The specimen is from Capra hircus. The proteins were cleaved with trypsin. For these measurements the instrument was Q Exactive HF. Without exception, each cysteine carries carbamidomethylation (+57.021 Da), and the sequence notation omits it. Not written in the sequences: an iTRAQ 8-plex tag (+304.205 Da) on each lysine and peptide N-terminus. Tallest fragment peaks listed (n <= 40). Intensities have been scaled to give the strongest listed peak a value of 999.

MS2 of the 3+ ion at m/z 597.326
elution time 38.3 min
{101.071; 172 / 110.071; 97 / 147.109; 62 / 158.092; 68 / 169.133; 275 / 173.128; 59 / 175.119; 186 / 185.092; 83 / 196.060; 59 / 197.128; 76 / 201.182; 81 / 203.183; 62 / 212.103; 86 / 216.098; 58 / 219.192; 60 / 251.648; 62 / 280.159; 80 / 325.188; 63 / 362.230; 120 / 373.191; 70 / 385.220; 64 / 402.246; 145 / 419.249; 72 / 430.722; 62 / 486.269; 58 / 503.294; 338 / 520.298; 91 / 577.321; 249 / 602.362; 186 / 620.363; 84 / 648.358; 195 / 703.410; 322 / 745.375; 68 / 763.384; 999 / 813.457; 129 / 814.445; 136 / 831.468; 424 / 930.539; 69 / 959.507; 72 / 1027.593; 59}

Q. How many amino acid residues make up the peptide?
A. 16 residues in total.

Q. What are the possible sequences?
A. GGTGADPVQTVTGGLR, probability 99%

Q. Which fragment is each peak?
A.
101.07,imm(Q)
158.09,y1-NH3
169.13,int(PV-CO)
175.12,y1
197.13,int(PV)
216.10,int(GTG)
325.19,int(PVQ)
362.23,b1
385.22,y4-NH3
402.25,y4
419.25,b2
486.27,y5-NH3
503.29,y5
520.30,b3
577.32,b4
602.36,y6
620.36,a5
648.36,b5
703.41,y7
745.38,b6-H2O
763.38,b6
813.46,y8-H2O
814.45,y8-NH3
831.47,y8
930.54,y9
959.51,b8
1027.59,y10

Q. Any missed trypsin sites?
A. No missed cleavages.

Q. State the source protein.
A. EH domain containing 4 (EHD4, A0A452G1I9), residues 13 to 28 (not unique: other genes encoding it, 1).

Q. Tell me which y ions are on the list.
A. y1, y4, y5, y6, y7, y8, y9 and y10.